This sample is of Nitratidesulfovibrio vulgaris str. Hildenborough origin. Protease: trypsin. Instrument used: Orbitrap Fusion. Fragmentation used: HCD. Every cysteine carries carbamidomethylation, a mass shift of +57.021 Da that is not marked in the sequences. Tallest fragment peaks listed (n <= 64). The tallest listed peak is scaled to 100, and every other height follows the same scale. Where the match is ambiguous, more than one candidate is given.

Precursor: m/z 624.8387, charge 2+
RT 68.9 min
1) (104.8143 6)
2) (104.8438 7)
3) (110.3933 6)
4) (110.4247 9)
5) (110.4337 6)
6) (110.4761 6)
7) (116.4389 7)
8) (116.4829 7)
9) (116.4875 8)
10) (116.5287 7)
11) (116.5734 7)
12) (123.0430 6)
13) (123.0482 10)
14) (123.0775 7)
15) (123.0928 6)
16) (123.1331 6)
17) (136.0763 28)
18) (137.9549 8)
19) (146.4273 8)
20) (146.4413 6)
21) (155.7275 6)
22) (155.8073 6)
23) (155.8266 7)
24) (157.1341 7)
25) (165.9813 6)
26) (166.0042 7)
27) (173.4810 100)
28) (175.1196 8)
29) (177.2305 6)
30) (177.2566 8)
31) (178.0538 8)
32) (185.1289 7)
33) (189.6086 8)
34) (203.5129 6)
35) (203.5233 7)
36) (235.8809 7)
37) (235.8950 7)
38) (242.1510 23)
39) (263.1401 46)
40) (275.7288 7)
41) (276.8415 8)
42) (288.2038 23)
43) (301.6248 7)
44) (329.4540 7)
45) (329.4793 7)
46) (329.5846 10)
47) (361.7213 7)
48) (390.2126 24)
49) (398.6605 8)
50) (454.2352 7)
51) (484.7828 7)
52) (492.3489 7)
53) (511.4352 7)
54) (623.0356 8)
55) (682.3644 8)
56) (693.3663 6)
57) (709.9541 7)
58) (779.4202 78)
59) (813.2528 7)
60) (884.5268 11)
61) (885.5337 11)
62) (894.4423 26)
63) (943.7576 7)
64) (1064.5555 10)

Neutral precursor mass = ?
The calculation (m/z − 1.00728) × 2 returns 1247.663 Da.

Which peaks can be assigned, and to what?
y1 +R 175.1196, y2 +I 288.2038, y6 682.3644, y7 +P 779.4202, y7^2 390.2126, y8 +D 894.4423, y10 +GI 1064.5555, b2 +AL 185.1289, b3 +G 242.1510, a2 157.1341

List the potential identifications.
ALGIDPAAHDIR
Confidence in the match: confident

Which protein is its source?
Glycine--tRNA ligase alpha subunit (glyQ, Q72AU2), residues 98 to 109.